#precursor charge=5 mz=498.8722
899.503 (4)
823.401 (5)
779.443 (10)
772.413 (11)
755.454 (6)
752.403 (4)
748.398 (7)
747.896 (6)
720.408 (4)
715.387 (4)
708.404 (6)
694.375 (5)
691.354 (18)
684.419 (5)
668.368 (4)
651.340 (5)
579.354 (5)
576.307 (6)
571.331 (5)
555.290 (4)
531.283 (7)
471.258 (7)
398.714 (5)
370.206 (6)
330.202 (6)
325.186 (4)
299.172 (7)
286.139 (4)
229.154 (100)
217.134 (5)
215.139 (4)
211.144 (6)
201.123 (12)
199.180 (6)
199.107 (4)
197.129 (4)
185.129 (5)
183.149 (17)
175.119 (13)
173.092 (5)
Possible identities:
  GSGLRPFLAPLTEDEKAEYLKR, probability 90%
Chemical formula: C112H180N30O34; Error: -1.3 ppm; Bonds covered: 10 of 21; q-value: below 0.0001
Ions assigned:
- 175.12: y1
- 471.26: b5
- 531.28: y13+++
- 576.31: y9++
- 579.35: y4
- 691.35: y11++
- 708.40: y5
- 715.39: b7
- 747.90: y12++
- 748.40: y12++ isotope
- 779.44: y6
- 899.50: b9

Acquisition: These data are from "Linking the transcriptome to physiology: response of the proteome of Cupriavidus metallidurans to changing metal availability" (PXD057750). Taxonomy: Cupriavidus metallidurans CH34. Sample details: medium: Tris-buffered mineral salt medium with sodium gluconate. Digested with trypsin. Acquisition: HCD on Orbitrap Exploris 480.